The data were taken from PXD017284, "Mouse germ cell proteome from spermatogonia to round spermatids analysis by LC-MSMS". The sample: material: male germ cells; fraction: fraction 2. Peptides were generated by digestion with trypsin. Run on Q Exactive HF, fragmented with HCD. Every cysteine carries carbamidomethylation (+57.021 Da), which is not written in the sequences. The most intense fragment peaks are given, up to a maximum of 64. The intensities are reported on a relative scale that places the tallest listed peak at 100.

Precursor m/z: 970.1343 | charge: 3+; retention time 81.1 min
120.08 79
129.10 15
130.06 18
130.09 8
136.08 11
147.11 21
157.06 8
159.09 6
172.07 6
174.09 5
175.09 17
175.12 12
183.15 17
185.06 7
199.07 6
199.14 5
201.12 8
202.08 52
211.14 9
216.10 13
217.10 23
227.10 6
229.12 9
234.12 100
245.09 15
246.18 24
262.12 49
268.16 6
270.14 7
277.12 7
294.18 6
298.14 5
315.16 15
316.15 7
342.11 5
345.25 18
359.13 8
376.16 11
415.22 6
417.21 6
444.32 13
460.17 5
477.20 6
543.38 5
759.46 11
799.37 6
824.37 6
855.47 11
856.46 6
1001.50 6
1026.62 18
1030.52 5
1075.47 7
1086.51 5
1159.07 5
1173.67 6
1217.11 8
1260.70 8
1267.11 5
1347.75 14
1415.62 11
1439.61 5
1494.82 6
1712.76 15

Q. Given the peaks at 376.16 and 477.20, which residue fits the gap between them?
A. The distance between the peaks is 101.04, which fits the residue mass of threonine (T), 101.05.

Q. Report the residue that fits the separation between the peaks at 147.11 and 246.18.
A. They sit 99.07 apart, and that matches valine (V) (residue mass 99.07).

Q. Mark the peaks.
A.
- 147.11: y1 +K
- 246.18: y2 +V
- 345.25: y3 +V
- 444.32: y4 +V
- 543.38: y5 +V
- 759.46: y7 +SE
- 1026.62: y10 +GPI
- 1173.67: y11 +F
- 1260.70: y12 +S
- 1347.75: y13 +S
- 1494.82: y14 +F
- 1030.52: y19^2+
- 1159.07: y21^2+ +EQ
- 1267.11: y23^2+ +TD
- 262.12: b2 +NF
- 376.16: b3 +N
- 477.20: b4 +T
- 1075.47: b19^2+
- 129.10: y1-18
- 130.09: y1-17
- 245.09: b2-17
- 359.13: b3-17
- 460.17: b4-17
- 234.12: a2
- 183.15: internal-PI-28
- 199.14: internal-VV
- 201.12: internal-IS
- 211.14: internal-PI
- 216.10: internal-NT
- 229.12: internal-EV
- 268.16: internal-GPI
- 298.14: internal-SEV-18
- 316.15: internal-SEV
- 415.22: internal-SEVV
- 120.08: imm(F)

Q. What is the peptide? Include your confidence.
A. NFNTDEQALEDHFSSFGPISEVVVVK - near certain